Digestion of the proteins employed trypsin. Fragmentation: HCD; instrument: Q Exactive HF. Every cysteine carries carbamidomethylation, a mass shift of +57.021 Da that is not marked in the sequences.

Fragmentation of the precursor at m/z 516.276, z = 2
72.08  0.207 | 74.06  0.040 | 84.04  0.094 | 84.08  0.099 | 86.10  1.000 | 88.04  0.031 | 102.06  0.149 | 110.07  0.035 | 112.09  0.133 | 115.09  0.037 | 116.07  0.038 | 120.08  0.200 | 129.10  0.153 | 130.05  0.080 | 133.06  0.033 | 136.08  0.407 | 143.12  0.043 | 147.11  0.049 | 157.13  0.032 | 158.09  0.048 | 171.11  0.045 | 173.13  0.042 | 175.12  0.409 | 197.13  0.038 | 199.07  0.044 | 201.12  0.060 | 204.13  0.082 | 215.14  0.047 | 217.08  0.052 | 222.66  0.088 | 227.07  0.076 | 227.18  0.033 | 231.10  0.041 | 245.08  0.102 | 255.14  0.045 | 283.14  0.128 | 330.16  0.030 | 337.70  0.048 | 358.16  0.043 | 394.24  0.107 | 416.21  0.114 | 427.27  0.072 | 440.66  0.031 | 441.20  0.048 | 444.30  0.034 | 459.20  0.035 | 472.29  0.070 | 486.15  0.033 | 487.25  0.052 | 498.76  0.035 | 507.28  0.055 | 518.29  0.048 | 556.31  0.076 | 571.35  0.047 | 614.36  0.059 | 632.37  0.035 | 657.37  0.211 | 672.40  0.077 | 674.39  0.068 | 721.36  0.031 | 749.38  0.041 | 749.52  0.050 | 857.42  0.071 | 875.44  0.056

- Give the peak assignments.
  74.06 → a1
84.04 → immonium E-H2O
86.10 → immonium L/I
88.04 → immonium D
102.06 → immonium E
112.09 → immonium R-NH3
158.09 → y1-NH3
175.12 → y1
199.07 → b2-H2O
217.08 → b2
330.16 → b3
358.16 → internal DLE
427.27 → y3-NH3
441.20 → b4-H2O
444.30 → y3
459.20 → b4
507.28 → precursor-H2O++
556.31 → y4-NH3
857.42 → b7

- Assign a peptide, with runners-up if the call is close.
  TDLEERLR
How sure: fairly high

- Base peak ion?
  mz=86.10; ion=immonium L/I; description=the immonium ion of leucine or isoleucine

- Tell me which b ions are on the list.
  b2, b3, b4 and b7.